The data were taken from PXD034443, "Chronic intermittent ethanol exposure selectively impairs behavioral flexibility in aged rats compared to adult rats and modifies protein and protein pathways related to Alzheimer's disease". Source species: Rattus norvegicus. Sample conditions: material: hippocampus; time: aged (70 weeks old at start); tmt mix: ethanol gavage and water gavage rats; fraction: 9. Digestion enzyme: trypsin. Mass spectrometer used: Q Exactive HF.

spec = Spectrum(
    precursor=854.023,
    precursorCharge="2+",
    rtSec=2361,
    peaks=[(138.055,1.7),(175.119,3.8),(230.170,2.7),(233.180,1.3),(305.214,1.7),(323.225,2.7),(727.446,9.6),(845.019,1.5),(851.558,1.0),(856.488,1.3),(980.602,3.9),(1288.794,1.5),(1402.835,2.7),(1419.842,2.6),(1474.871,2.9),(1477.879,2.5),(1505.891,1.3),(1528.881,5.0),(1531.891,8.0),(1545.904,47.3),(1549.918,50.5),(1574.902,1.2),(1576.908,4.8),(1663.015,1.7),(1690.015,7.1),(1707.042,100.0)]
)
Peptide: [TMTpro]-NK[TMTpro]EPLGATIR
Chance of being right: 0.90
Modified residues: a TMTpro tag on the N-terminus and a TMTpro tag on K2
Elemental formula: C63[13C]14H133N17[15N]4O21
Intensity explained: 47%
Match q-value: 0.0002
Order not shown by the fragments: P4-T8
Peak labels:
  175.119 y_1+
  727.446 y_7+
  856.488 y_8+
  1288.794 y_9+
  851.558 b_2+
  980.602 b_3+
  1419.842 b_8+
  845.019 prec-H2O++
  1707.042 prec+
  305.214 cleaved tag